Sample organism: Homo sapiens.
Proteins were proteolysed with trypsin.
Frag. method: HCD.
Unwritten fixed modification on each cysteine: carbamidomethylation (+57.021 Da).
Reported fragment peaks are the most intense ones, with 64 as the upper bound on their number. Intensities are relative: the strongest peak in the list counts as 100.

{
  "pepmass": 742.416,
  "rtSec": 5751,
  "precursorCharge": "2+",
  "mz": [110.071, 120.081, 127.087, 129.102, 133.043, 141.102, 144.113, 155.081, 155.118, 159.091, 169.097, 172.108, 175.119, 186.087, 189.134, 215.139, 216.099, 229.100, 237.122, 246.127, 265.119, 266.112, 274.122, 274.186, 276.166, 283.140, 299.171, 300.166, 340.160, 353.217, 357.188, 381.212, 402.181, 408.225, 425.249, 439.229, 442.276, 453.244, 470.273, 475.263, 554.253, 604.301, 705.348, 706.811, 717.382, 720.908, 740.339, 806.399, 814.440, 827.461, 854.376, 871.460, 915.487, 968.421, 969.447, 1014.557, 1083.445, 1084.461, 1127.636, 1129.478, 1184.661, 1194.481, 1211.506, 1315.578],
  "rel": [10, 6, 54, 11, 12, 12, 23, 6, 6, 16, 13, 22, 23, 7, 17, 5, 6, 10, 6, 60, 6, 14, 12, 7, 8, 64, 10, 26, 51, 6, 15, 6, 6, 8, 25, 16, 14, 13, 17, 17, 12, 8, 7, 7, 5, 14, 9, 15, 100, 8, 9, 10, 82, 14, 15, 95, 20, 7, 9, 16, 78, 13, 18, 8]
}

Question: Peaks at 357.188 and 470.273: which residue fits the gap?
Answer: Gap 113.085: leucine or isoleucine (L/I), residue mass 113.084.

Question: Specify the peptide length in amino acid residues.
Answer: 13 residues long.

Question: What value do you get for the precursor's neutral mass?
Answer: Result 1482.817 Da; calc: (m/z − 1.00728) × 2.

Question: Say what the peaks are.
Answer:
ion	m/z
y1 +R	175.119
y2 +T	276.166
y4 +AQ	475.263
y5 +E	604.301
y6 +I	717.382
y7 +P	814.440
y8 +T	915.487
y9 +V	1014.557
y10 +I	1127.636
y11 +G	1184.661
b1 +[Carbamyl]-K	172.108
b2 +Q	300.166
b3 +G	357.188
b4 +I	470.273
b2-NH3	283.140
b3-NH3	340.160
b4-NH3	453.244
a1	144.113
a4	442.276
QG internal	186.087
QGI internal	299.171

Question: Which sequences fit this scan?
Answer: [Carbamyl]-KQGIVTPIEAQTR
How sure: almost certain

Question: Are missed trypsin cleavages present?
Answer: 1, after K1.